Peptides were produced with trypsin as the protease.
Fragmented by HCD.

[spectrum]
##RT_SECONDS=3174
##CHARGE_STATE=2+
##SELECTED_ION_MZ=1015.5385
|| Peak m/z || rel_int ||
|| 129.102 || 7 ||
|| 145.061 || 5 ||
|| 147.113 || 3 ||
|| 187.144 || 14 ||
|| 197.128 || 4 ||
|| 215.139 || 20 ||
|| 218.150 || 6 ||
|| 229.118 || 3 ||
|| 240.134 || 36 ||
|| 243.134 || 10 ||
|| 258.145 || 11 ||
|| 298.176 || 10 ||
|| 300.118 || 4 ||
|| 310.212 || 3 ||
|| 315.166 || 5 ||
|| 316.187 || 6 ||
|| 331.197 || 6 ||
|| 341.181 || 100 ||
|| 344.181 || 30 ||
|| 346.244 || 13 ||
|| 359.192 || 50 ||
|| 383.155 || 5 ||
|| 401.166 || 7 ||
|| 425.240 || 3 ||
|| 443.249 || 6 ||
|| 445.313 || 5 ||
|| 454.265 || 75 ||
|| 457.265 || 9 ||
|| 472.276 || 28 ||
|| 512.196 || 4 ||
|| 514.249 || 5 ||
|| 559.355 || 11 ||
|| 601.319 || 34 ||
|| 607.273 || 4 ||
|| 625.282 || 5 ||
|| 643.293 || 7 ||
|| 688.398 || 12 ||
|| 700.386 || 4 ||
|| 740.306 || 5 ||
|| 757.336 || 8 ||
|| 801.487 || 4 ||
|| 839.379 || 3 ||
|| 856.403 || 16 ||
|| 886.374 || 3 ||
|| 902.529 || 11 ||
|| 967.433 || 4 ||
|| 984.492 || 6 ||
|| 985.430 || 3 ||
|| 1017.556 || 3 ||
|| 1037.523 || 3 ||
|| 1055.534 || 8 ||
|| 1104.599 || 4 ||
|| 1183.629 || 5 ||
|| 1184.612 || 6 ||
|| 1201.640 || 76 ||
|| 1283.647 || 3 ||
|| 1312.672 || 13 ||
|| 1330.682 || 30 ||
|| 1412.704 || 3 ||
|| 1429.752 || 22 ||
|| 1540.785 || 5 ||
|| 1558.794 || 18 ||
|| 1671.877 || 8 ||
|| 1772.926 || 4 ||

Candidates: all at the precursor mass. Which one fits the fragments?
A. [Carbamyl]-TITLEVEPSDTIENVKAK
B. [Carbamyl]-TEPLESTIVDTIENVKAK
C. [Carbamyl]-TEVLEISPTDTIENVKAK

Option A, [Carbamyl]-TITLEVEPSDTIENVKAK.

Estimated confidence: 0.99
Peak labels:
m/z 129.102: y1-H2O+
m/z 145.061: b1+
m/z 147.113: y1+
m/z 187.144: int. IT-CO
m/z 197.128: int. IT-H2O
m/z 215.139: int. IT
m/z 218.150: y2+
m/z 229.118: int. EV
m/z 240.134: b2-H2O+
m/z 243.134: int. LE
m/z 258.145: b2+
m/z 300.118: int. PSD
m/z 331.197: a3+
m/z 341.181: b3-H2O+
m/z 344.181: int. TLE
m/z 346.244: y3+
m/z 359.192: b3+
m/z 401.166: int. PSDT
m/z 443.249: int. TLEV
m/z 445.313: y4+
m/z 454.265: b4-H2O+
m/z 457.265: int. ITLE
m/z 472.276: b4+
m/z 514.249: int. PSDTI
m/z 559.355: y5+
m/z 601.319: b5+
m/z 643.293: int. PSDTIE
m/z 688.398: y6+
m/z 700.386: b6+
m/z 801.487: y7+
m/z 902.529: y8+
m/z 1017.556: y9+
m/z 1183.629: y11-H2O+
m/z 1184.612: y11-NH3+
m/z 1201.640: y11+
m/z 1312.672: y12-H2O+
m/z 1330.682: y12+
m/z 1429.752: y13+
m/z 1540.785: y14-H2O+
m/z 1558.794: y14+
m/z 1671.877: y15+
m/z 1772.926: y16+